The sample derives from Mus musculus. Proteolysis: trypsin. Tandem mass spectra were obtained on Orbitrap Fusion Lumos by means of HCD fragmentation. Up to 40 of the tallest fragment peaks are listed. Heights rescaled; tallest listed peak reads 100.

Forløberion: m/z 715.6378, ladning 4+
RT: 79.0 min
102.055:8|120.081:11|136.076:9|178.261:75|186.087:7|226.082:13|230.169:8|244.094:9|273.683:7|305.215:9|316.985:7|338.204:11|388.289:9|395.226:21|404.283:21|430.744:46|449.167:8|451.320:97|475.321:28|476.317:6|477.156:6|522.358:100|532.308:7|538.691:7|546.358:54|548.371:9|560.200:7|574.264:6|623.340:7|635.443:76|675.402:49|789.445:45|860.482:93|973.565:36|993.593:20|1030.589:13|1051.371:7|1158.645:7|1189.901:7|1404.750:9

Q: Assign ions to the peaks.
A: 451.320 y1; 522.358 y2; 635.443 y3; 993.593 y7; 404.283 b1; 475.321 b2; 546.358 b3; 675.402 b4; 789.445 b5; 860.482 b6; 973.565 b7; 1030.589 b8; 1158.645 b9; 186.087 int(NA); 226.082 int(EN-H2O); 244.094 int(EN); 102.055 E immonium; 136.076 Y immonium; 305.215 intact tag

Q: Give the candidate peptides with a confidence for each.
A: [TMTpro]-VAAENAIGQSDYTEIGDSVLAK[TMTpro], probability 0.99

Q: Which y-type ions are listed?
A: y1, y2, y3 and y7.